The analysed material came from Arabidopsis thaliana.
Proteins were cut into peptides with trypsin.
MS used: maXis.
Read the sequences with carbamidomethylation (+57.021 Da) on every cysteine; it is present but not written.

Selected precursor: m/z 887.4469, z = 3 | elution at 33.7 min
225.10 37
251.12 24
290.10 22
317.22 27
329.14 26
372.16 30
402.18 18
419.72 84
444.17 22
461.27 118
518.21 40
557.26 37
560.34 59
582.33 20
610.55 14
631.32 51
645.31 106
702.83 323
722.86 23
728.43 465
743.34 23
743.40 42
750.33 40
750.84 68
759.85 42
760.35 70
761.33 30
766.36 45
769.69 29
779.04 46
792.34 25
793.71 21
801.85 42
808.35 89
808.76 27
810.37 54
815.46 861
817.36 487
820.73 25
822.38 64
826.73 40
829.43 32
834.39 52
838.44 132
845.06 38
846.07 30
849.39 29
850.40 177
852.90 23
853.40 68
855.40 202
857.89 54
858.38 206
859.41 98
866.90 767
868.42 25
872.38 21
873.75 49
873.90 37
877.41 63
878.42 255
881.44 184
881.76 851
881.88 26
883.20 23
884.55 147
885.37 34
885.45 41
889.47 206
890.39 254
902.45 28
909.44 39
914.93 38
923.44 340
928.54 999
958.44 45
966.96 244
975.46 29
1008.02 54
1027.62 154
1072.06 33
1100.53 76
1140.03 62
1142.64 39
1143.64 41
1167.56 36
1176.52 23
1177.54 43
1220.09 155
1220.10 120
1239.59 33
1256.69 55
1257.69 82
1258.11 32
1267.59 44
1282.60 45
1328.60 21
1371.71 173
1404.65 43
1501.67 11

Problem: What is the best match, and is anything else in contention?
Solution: SSDVEKDKSEAIDNDVISPAVGSGIK
ID confidence: 0.99

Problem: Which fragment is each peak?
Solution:
928.54: y10
815.46: y9
866.90: b16^2
817.36: b15^2
728.43: y8
923.44: b17^2
702.83: b13^2
966.96: b18^2
858.38: b16-17^2
881.44: precursor-18^3
1371.71: y14
1027.62: y11
461.27: y5
645.31: b12^2
808.35: b15-18^2
1257.69: y13+i
1100.53: b21^2
760.35: b14^2+i
750.84: b14-18^2
560.34: y6
1256.69: y13
1008.02: y20^2
857.89: b16-18^2
958.44: b9-18
1404.65: b13
759.85: b14^2
1143.64: y12+i
518.21: b5
1142.64: y12
914.93: b17-17^2
1072.06: y21^2
829.43: y24^3
761.33: b7
372.16: b7-18^2
317.22: y3
329.14: int(NDV)
1176.52: b11
444.17: int(DNDV)
290.10: b3
1501.67: b14-17